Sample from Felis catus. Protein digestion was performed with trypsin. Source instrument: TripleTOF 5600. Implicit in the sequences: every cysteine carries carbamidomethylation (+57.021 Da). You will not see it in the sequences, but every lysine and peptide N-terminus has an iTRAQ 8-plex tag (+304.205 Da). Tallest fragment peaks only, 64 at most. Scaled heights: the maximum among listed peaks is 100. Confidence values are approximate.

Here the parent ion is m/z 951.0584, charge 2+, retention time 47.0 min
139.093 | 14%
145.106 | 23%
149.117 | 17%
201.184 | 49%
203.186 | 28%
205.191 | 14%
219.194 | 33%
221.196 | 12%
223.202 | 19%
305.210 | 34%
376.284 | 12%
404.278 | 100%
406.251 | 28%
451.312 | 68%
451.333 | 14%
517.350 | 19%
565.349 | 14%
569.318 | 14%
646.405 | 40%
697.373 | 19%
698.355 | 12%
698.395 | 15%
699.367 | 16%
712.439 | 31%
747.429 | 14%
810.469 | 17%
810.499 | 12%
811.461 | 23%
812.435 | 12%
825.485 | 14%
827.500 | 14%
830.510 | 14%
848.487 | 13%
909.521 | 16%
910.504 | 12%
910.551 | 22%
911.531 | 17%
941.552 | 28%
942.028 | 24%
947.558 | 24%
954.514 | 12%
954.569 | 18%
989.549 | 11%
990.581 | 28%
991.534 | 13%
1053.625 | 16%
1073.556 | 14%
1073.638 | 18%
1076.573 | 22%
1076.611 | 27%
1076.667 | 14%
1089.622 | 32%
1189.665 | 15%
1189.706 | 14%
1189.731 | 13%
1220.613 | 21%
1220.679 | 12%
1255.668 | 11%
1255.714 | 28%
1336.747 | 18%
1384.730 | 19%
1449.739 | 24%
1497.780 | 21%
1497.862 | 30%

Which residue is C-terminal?
Lysine, symbol K.

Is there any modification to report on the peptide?
No.

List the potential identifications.
VLETTVEIFNK (99%)

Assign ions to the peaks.
cleaved tag 305.21
a1 376.28
b1 404.28
y1 451.31
y7-NH3 2+ 569.32
b3 646.41
y3 712.44
b5 848.49
b6 947.56
y5 954.57
y6 1053.63
b7 1076.61
b8 1189.71
y8 1255.71
b9 1336.75
y10 1497.86

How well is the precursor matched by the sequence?
Against the calculated m/z of 951.0638, the error is -5.7 ppm.